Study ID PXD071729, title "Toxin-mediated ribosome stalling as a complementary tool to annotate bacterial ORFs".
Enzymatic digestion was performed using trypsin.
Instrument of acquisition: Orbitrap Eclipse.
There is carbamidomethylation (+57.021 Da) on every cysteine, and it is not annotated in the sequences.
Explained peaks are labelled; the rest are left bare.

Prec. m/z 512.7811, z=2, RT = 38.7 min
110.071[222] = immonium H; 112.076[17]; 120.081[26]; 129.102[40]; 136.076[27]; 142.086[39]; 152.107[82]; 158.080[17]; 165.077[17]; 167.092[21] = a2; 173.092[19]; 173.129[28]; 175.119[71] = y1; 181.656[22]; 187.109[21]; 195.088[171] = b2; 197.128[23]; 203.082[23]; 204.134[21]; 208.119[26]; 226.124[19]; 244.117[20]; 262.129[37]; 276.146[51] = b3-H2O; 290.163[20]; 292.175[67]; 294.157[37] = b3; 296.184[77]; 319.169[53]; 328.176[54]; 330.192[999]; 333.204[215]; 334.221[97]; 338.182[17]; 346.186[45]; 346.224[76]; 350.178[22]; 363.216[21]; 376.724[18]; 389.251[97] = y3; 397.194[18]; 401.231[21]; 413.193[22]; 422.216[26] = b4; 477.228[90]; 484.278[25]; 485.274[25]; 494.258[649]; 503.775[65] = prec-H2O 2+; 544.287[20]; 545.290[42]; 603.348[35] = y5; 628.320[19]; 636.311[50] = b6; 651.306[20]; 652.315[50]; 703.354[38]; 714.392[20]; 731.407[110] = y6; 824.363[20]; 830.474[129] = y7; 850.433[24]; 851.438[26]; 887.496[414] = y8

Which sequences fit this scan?
HGVQVDTLR
ID confidence: very high

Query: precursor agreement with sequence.
+1.5 ppm, based on a calculated m/z of 512.7803.

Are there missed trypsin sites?
None were missed.